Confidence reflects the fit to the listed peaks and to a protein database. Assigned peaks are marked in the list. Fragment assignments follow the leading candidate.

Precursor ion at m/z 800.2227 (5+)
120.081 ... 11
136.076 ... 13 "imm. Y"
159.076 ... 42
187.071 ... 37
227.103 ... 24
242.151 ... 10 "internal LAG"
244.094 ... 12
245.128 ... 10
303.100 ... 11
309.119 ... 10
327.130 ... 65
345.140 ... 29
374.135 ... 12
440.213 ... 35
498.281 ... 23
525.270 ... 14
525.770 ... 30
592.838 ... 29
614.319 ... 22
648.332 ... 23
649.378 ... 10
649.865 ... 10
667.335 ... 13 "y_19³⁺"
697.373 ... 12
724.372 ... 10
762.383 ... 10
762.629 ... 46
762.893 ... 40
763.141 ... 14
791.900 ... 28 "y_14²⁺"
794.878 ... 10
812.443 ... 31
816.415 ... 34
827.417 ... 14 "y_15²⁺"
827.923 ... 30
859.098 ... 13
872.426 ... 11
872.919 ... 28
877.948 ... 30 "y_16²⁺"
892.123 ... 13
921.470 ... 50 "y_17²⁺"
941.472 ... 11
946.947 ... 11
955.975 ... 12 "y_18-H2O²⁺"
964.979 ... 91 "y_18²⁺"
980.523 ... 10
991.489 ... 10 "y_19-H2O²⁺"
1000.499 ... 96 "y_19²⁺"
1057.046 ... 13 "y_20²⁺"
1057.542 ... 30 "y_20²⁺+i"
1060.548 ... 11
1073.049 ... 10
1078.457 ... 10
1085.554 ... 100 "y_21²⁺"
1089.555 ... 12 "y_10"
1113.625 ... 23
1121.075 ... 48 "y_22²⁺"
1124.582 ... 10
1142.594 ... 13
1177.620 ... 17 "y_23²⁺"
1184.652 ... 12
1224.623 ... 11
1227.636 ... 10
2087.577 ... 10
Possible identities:
1. PKAGC(cam)SNWKRVLM(ox)VLAGLASSTADIQHNTVHYGSALK	90%
Modifications: carbamidomethylation on C5 and oxidation on M13 | Formula: C174H282N52O52S2 | Calculated mass: 3996.0462 Da | Error: +7.7 ppm | Share of listed intensity explained: 39% | Bond coverage: 11 of 36 | Source protein: Carbohydrate sulfotransferase 8 (CHST8, Q9H2A9) | Position in protein: 198-234 | Organism: Homo sapiens | Measured neutral mass: 3996.077 Da | Residues whose order the peaks leave open: P1-V14, D24-H27, N28-K37

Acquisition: Taxon: Homo sapiens. Method used for fragmentation: HCD.